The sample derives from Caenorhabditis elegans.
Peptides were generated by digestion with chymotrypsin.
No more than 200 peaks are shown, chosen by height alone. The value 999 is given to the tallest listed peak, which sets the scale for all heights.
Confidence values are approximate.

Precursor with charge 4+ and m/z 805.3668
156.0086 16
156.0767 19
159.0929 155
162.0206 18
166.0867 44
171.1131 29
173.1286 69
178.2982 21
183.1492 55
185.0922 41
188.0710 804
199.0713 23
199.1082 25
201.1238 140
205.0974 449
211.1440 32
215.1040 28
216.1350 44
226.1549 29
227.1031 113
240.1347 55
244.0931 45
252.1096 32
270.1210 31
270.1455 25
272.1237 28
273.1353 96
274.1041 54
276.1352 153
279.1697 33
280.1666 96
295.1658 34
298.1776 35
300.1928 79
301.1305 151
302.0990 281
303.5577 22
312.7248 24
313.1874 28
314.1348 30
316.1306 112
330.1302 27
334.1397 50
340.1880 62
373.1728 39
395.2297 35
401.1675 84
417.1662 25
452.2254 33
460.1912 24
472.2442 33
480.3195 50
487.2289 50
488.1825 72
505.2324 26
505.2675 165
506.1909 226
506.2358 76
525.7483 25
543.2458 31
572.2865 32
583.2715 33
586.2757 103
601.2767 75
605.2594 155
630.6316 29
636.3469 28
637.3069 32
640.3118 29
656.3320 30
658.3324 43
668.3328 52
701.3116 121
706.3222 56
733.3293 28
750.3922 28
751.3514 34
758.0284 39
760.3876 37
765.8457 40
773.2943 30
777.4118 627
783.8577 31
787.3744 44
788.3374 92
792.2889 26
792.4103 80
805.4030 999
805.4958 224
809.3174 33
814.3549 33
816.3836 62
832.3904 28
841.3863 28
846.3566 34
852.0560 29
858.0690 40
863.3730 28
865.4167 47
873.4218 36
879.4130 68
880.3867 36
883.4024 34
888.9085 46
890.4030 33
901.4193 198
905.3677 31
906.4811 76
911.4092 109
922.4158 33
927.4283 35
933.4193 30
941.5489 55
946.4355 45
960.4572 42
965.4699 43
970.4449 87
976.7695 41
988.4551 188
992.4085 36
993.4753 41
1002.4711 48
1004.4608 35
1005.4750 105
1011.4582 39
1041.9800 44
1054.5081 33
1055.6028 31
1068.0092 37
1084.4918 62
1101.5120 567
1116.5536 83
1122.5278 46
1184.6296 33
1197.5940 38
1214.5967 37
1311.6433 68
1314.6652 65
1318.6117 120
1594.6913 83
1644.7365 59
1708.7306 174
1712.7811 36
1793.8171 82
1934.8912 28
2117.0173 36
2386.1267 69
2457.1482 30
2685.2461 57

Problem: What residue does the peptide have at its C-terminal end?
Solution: That is tryptophan (W).

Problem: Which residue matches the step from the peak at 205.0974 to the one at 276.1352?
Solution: A residue mass of 71.0371, that of alanine (A), matches the observed gap of 71.0378.

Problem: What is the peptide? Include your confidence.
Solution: RWQDDSLSKSDM[+15.9949]ENIISIHNANNEEAW, firm

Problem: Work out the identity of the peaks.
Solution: 205.0974 y1, 276.1352 y2, 586.2757 b4, 701.3116 b5, 788.3374 b6, 901.4193 b7, 988.4551 b8, 1116.5536 b9, 1318.6117 b11, 733.3293 b12++, 1594.6913 b13, 1708.7306 b14, 911.4092 b15++, 1934.8912 b16, 1011.4582 b17++, 1068.0092 b18++, 758.0284 b19+++, 2386.1267 b20, 2457.1482 b21, 2685.2461 b23, 1005.4750 b26+++, 883.4024 b7-H2O, 970.4449 b8-H2O, 1644.7365 b14-CH4SO, 846.3566 b14-NH3++, 1002.4711 b17-H2O++, 2117.0173 b18-H2O, 873.4218 a7, 960.4572 a8, 330.1302 int(EEA), 452.2254 int(SIHN), 159.0929 W immonium

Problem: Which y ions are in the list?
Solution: y1 and y2.

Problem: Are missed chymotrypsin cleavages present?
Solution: The count is 2, after W2 and L7.

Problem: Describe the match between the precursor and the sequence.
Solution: Computed m/z 805.3665, giving +0.3 ppm error.